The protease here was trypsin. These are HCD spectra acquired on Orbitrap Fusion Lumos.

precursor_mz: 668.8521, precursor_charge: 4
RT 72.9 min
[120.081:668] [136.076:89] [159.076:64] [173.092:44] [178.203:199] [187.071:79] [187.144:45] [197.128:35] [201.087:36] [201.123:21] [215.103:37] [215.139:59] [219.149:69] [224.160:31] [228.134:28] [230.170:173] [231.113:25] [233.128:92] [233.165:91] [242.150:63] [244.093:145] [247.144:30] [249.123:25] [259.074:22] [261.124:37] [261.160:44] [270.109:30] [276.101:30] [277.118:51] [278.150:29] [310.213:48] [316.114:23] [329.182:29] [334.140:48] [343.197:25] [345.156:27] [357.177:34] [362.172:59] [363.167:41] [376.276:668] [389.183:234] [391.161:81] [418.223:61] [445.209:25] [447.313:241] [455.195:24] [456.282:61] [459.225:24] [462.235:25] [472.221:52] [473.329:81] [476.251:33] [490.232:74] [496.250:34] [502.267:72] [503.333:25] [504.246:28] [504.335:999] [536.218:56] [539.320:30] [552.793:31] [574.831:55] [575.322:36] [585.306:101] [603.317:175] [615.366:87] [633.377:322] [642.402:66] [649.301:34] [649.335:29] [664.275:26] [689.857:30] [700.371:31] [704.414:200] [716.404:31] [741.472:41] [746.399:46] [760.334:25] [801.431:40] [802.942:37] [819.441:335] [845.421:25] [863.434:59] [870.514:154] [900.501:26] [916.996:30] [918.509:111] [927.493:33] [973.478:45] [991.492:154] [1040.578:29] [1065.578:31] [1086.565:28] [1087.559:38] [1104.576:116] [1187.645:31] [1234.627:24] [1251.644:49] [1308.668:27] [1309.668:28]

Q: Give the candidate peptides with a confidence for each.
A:
1) LTLQM(+15.99)PYQLFIGGEFVDAEGAK(+229.16): 99%

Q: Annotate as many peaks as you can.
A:
504.335  y(3)
376.276  y(1)
120.081  imm. F
819.441  y(6)
633.377  y(4)
447.313  y(2)
389.183  LQM(+15.99) internal
704.414  y(5)
603.317  b(5)
230.170  cleaved tag
991.492  b(8)
244.093  GGE internal
1104.576  b(9)
918.509  y(7)
585.306  b(5)-H2O
233.128  PY-CO internal
233.165  LF-CO internal
136.076  imm. Y
615.366  y(4)-H2O
391.161  GGEF internal
187.071  GE internal
490.232  TLQM(+15.99) internal
502.267  PYQL internal
219.149  FV-CO internal
159.076  GE-CO internal
242.150  LQ internal
456.282  b(4)
215.139  b(2)
362.172  FVD internal
863.434  b(7)
536.218  QM(+15.99)PY internal
277.118  EF internal
1251.644  b(10)
310.213  b(3)-H2O
334.140  GEF internal
187.144  a(2)
973.478  b(8)-H2O
261.160  LF internal
173.092  AE-CO internal
801.431  y(6)-H2O
1087.559  b(9)-NH3
215.103  VD internal
261.124  PY internal
575.322  a(5)
201.087  AE internal
197.128  b(2)-H2O
357.177  IGGE internal
927.493  b(8)-CH4SO
1065.578  y(8)
224.160  y(2)(2+)
700.371  b(6)
1187.645  b(10)-CH4SO
247.144  FV internal
276.101  QM(+15.99) internal
539.320  b(5)-CH4SO
649.335  PYQLF internal
1040.578  b(9)-CH4SO
1309.668  y(11)+i
228.134  IGG internal
1086.565  b(9)-H2O
1308.668  y(11)
900.501  y(7)-H2O
249.123  EF-CO internal
343.197  TLQ internal
845.421  b(7)-H2O
1234.627  b(10)-NH3
316.114  DAE internal

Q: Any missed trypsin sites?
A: None were missed.

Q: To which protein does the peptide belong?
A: Cytosolic 10-formyltetrahydrofolate dehydrogenase (Aldh1l1, Q8R0Y6), residues 416 to 437.

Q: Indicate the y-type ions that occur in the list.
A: y1, y2, y3, y4, y5, y6, y7, y8 and y11.

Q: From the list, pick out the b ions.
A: b2, b4, b5, b6, b7, b8, b9 and b10.